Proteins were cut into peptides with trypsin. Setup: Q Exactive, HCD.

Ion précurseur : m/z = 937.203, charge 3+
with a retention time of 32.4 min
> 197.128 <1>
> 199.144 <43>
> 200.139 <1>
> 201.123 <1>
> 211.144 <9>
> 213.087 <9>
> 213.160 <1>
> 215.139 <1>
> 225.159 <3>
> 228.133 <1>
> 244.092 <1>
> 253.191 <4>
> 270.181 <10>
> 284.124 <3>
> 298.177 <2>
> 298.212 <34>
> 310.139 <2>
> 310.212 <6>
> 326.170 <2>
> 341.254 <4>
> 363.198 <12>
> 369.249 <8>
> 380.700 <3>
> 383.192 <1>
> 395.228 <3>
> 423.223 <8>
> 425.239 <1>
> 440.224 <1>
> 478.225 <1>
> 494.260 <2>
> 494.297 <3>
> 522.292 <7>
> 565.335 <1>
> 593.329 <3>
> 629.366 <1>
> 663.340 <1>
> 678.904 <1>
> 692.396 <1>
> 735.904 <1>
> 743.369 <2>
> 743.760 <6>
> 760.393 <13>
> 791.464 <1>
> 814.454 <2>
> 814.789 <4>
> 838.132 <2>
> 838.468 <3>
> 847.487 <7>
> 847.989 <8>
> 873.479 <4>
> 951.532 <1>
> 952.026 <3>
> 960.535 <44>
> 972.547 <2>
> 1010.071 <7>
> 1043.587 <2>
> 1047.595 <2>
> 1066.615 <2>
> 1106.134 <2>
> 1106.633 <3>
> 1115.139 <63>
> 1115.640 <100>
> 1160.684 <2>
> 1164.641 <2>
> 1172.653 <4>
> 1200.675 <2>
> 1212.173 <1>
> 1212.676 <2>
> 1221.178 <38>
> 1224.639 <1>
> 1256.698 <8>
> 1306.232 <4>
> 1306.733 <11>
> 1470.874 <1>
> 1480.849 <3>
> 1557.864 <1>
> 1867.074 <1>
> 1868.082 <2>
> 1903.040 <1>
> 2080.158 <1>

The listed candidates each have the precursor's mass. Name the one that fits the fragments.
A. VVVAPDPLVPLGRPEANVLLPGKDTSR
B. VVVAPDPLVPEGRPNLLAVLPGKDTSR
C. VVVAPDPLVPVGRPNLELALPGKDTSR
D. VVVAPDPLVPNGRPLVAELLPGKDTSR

The answer is B, VVVAPDPLVPEGRPNLLAVLPGKDTSR.

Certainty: almost certain
Annotated peaks:
- internal VP, 197.128
- b2, 199.144
- internal NL-CO, 200.139
- internal PL, 211.144
- internal PD, 213.087
- internal LV, 213.160
- internal NL, 228.133
- internal VVA, 270.181
- internal APD, 284.124
- b3, 298.212
- internal PDP, 310.139
- internal PLV, 310.212
- internal DPL, 326.170
- a4, 341.254
- y3, 363.198
- b4, 369.249
- y7^2, 380.700
- internal VAPD, 383.192
- internal PDPL, 423.223
- internal DPLV, 425.239
- internal PEGR, 440.224
- y4, 478.225
- y10^2, 522.292
- internal PLVPEG, 593.329
- y6, 663.340
- y13^2, 692.396
- y7-NH3, 743.369
- y7, 760.393
- b8, 791.464
- y24^3, 838.132
- y24^3 M+1, 838.468
- y16^2, 847.487
- y16^2 M+1, 847.989
- y8, 873.479
- y18-H2O^2, 951.532
- y18-NH3^2, 952.026
- y18^2, 960.535
- y9, 972.547
- y19^2, 1010.071
- y10, 1043.587
- y20^2, 1066.615
- y21-H2O^2, 1106.134
- y21-NH3^2, 1106.633
- y21^2, 1115.139
- y21^2 M+1, 1115.640
- y22^2, 1172.653
- y23-H2O^2, 1212.173
- y23-NH3^2, 1212.676
- y23^2, 1221.178
- y24^2, 1256.698
- y25^2, 1306.232
- y25^2 M+1, 1306.733
- y14, 1480.849
- y18-NH3, 1903.040